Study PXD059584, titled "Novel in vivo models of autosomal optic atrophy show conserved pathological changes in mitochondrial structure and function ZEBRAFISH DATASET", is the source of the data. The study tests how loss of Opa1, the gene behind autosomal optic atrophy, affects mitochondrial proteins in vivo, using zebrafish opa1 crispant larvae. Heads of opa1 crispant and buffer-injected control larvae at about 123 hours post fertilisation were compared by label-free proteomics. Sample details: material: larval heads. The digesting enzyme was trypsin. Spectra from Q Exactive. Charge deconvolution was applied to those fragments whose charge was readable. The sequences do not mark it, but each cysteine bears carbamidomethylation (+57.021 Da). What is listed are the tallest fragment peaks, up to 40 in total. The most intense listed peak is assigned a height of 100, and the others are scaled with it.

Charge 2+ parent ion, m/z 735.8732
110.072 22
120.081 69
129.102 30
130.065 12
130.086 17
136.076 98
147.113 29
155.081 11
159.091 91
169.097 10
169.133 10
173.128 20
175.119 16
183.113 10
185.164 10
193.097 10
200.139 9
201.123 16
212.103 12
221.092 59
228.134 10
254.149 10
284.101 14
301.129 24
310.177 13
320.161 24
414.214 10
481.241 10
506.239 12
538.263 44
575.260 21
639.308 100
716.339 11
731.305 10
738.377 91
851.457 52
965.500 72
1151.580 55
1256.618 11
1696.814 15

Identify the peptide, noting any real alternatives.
{"YGVWNLVTGGNYK": "very high, 99%"}

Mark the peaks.
129.102: y1-18; 130.086: y1-17; 136.076: imm Y; 147.113: y1; 159.091: imm W; 173.128: internal VT-28; 183.113: internal VT-18; 193.097: a2; 200.139: internal NL-28; 201.123: internal VT; 221.092: b2; 228.134: internal NL; 301.129: internal WN; 310.177: y2; 320.161: b3; 414.214: internal WNL; 481.241: y4; 506.239: b4; 538.263: y5; 639.308: y6; 716.339: b6-17; 738.377: y7; 851.457: y8; 965.500: y9; 1151.580: y10